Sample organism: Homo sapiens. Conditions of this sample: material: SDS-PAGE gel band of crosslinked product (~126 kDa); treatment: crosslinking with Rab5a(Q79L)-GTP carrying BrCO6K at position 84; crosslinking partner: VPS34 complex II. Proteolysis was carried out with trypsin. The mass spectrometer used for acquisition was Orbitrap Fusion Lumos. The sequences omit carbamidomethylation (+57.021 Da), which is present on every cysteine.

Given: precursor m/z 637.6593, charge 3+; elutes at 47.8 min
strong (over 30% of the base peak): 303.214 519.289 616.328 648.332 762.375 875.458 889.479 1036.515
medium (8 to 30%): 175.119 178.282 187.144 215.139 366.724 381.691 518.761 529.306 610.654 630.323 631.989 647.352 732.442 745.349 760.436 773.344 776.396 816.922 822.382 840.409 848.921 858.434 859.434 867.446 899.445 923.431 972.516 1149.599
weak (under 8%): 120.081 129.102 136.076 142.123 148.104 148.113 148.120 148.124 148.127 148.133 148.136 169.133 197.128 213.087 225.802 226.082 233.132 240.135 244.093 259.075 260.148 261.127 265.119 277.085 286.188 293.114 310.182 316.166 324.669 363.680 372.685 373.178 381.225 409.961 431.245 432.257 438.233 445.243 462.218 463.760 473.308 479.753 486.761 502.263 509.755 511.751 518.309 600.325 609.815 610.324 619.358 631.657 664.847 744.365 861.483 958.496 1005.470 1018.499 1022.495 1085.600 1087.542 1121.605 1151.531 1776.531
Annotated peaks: 762.375 is y6, 889.479 is b7, 648.332 is y5, 616.328 is p-CH4SO^3, 1036.515 is b8, 519.289 is y4, 303.214 is y2, 875.458 is y7, 745.349 is y6-NH3, 175.119 is y1, 899.445 is y14^2, 867.446 is y14-CH4SO^2, 760.436 is b6, 848.921 is y13^2, 972.516 is b8-CH4SO, 816.922 is y13-CH4SO^2, 215.139 is b2, 518.761 is b8^2, 647.352 is b5, 187.144 is a2, 381.691 is y6^2, 631.989 is p-NH3^3, 732.442 is a6, 1149.599 is b9, 630.323 is b5-NH3, 858.434 is y7-NH3, 840.409 is y13-NH3^2, 861.483 is a7, 1121.605 is a9, 445.243 is b7^2, 1085.600 is b9-CH4SO, 744.365 is y6-H2O, 438.233 is y7^2, 432.257 is y3, 509.755 is b8-H2O^2, 631.657 is p-H2O^3, 958.496 is y8-CH4SO, 260.148 is y4^2, 619.358 is a5, 518.309 is b4, 511.751 is y8^2, 373.178 is y6-NH3^2, 233.132 is int. M(ox)I-CO, 277.085 is int. EM(ox), 479.753 is y8-CH4SO^2, 197.128 is b2-H2O, 120.081 is imm F, 244.093 is int. NE, 286.188 is y2-NH3, 259.075 is int. EM(ox)-H2O, 1022.495 is y8, 1018.499 is b8-H2O, 1151.531 is y9, 1087.542 is y9-CH4SO, 226.082 is int. NE-H2O, 502.263 is y4-NH3, 372.685 is y6-H2O^2, 1005.470 is y8-NH3, 324.669 is y5^2, 261.127 is int. M(ox)I
Possible identities:
1. LTFREIEM(ox)INESEKR, firm
Modified residues: oxidation on M8; Formula: C81H135N23O28S; Explained intensity: 79%; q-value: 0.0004; Source protein: Phosphatidylinositol 3-kinase catalytic subunit type 3 (PIK3C3, Q8NEB9); Position in protein: 196-210; Observed mass: 1909.956 Da